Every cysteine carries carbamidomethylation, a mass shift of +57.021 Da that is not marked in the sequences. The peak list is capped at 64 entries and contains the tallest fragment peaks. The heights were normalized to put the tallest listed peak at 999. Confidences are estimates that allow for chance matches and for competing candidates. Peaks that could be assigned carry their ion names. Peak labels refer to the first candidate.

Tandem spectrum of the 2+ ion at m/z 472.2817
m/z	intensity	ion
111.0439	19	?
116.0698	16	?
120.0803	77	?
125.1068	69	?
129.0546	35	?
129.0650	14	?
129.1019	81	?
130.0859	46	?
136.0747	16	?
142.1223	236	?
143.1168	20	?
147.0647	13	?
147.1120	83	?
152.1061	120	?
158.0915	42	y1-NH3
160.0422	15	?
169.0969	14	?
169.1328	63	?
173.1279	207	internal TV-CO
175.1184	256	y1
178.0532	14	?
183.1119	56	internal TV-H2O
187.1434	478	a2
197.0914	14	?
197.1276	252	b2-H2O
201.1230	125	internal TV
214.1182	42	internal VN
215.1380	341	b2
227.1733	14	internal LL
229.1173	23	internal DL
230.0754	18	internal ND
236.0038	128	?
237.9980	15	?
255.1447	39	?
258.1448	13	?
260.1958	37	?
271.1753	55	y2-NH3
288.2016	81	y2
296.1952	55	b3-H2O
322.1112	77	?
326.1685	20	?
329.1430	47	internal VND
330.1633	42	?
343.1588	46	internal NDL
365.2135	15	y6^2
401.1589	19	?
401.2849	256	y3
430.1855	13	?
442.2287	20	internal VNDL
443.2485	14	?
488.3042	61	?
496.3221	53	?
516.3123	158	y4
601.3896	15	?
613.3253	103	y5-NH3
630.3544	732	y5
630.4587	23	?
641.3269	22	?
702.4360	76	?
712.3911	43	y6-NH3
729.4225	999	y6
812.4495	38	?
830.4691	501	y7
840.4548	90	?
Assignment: LTVNDLLR 0.99
Monoisotopic mass: 942.5498 Da
Source protein: Calcium-binding mitochondrial carrier protein (mcfO, Q54RB9)
Location: 517-524
Organism: Dictyostelium discoideum
Precursor neutral mass: 942.549 Da
Order not fixed by the main ion series: none

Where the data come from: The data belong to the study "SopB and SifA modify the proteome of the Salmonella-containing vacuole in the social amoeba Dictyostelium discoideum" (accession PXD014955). Species listed for the study: Dictyostelium discoideum and Salmonella enterica subsp. enterica serovar Typhimurium str. 14028S. Sample conditions: fraction: gel slice 4. Protease used: trypsin. How were the spectra acquired? On Q Exactive, using HCD.